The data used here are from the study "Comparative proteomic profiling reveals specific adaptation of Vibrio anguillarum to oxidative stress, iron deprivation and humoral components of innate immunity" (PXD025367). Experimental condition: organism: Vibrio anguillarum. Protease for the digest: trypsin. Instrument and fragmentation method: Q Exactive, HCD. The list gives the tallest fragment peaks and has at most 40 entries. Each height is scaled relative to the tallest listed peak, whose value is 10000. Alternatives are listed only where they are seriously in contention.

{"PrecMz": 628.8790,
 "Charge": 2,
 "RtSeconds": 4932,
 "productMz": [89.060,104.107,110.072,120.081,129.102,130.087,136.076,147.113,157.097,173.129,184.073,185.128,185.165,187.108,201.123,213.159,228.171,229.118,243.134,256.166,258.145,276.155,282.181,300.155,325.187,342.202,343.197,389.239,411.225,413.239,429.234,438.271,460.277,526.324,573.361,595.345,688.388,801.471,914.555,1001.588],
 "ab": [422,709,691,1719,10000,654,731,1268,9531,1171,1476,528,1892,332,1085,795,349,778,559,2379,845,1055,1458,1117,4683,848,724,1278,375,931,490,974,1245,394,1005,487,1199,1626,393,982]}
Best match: (+43.01)-LVSLLDLALEK
How sure: 90%
Mods: carbamylation on the N-terminus
Calculated monoisotopic mass: 1255.7388 Da
Share of listed intensity explained: 81%
Bonds covered: 10 of 10
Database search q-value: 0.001
Order not shown by the fragments: none
Annotated peaks: 129.10 a1, 130.09 y1-NH3, 147.11 y1, 157.10 b1, 173.13 internal-SL-CO, 185.13 internal-LA, 187.11 internal-VS, 201.12 internal-SL, 228.17 a2, 229.12 internal-LD, 243.13 internal-LE, 256.17 b2, 258.15 y2-H2O, 276.16 y2, 300.16 internal-DLA, 325.19 b3-H2O, 342.20 internal-LLD, 343.20 b3, 389.24 y3, 413.24 internal-LDLA, 429.23 internal-SLLD, 438.27 b4-H2O, 460.28 y4, 573.36 y5, 688.39 y6, 801.47 y7, 914.56 y8, 1001.59 y9